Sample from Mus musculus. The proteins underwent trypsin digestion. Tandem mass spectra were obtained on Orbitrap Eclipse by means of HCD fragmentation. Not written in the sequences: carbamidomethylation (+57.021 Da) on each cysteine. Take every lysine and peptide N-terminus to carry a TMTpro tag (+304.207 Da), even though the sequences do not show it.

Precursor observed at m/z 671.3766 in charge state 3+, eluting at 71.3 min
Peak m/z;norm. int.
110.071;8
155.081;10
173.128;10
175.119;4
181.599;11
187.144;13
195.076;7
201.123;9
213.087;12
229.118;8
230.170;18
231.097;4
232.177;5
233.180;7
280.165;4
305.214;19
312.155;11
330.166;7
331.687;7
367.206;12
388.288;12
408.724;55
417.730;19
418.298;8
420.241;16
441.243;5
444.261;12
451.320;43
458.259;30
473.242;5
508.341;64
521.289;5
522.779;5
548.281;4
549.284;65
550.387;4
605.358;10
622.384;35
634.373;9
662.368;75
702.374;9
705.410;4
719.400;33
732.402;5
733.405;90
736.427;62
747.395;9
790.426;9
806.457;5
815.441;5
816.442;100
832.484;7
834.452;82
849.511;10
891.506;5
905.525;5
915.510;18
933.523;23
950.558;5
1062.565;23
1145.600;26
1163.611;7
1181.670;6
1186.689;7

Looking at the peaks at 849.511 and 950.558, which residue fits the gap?
It works out to 101.047, which fits threonine (T) (residue mass 101.048).

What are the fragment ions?
451.320  y1
508.341  y2
622.384  y3
736.427  y4
849.511  y5
950.558  y6
420.241  b1
549.284  b2
662.368  b3
733.405  b4
834.452  b5
933.523  b6
1062.565  b7
1163.611  b8
605.358  y3-NH3
719.400  y4-NH3
832.484  y5-NH3
816.442  b5-H2O
915.510  b6-H2O
1145.600  b8-H2O
521.289  a2
634.373  a3
705.410  a4
806.457  a5
905.525  a6
173.128  int. TV-CO
201.123  int. TV
213.087  int. ET-H2O
229.118  int. VE
231.097  int. ET
312.155  int. TVE-H2O
330.166  int. TVE
305.214  tag ion

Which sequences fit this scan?
* DEIATVETINNGK	very strong, 99%